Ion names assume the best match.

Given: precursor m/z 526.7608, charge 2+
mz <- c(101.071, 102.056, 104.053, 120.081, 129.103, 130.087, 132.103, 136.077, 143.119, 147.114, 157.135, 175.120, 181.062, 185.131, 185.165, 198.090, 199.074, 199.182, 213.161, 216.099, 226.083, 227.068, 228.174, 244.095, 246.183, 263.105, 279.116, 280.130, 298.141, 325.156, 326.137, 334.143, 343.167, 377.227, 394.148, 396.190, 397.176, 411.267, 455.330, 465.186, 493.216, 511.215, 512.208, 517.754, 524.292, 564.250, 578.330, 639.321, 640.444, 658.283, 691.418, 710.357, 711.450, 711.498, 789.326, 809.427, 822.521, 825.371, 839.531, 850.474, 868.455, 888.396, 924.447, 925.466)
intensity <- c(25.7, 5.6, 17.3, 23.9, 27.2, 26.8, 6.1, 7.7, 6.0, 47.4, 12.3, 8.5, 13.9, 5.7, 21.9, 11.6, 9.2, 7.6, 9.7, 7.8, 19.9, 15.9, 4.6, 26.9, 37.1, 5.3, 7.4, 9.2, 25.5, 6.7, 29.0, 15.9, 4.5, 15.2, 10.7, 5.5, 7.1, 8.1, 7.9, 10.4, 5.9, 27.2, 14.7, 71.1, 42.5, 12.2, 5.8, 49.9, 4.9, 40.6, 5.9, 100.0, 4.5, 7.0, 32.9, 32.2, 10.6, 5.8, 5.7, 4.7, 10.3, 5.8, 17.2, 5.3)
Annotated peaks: y1 = 147.11 | y2 = 246.18 | y3 = 377.23 | y4 = 524.29 | y5 = 639.32 | y6 = 710.36 | y7 = 809.43 | y8 = 924.45 | b2 = 244.10 | b3 = 343.17 | y1-H2O = 129.10 | y1-NH3 = 130.09 | y2-H2O = 228.17 | b2-H2O = 226.08 | b2-NH3 = 227.07 | b3-H2O = 325.16 | b3-NH3 = 326.14 | b4-H2O = 396.19 | b4-NH3 = 397.18 | b5-H2O = 511.22 | b5-NH3 = 512.21 | b6-H2O = 658.28 | b7-H2O = 789.33 | b8-H2O = 888.40 | a1 = 101.07 | a2 = 216.10 | parent-H2O^2 = 517.75 | int. DF = 263.11 | int. FM = 279.12 | int. ADF = 334.14 | int. DFM = 394.15 | int. ADFM = 465.19 | int. DFMV = 493.22 | imm(M) = 104.05 | imm(F) = 120.08
Suggested sequence: QDVADFMVK - near certain, 99%
Mods: none
Monoisotopic mass: 1051.5008 Da
Intensity explained: 76%
Backbone bonds with an ion: 8 of 8
Protein match: Redox-sensing transcriptional repressor Rex (rex, A0A1M6L7M0)
Protein positions: 159-167

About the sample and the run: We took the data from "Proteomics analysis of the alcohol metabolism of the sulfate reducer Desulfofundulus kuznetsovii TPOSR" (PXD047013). Taxon: Desulfofundulus sp. TPOSR. Recorded for this sample: strain: TPOSR (DSM 110707); genome: GCF_011393055.1; material: cells; treatment: lactate (20 mM) as electron donor; time: mid-exponential phase. The protein sample was treated with trypsin for digestion. The spectra come from Orbitrap Exploris 480, and fragmentation was by HCD.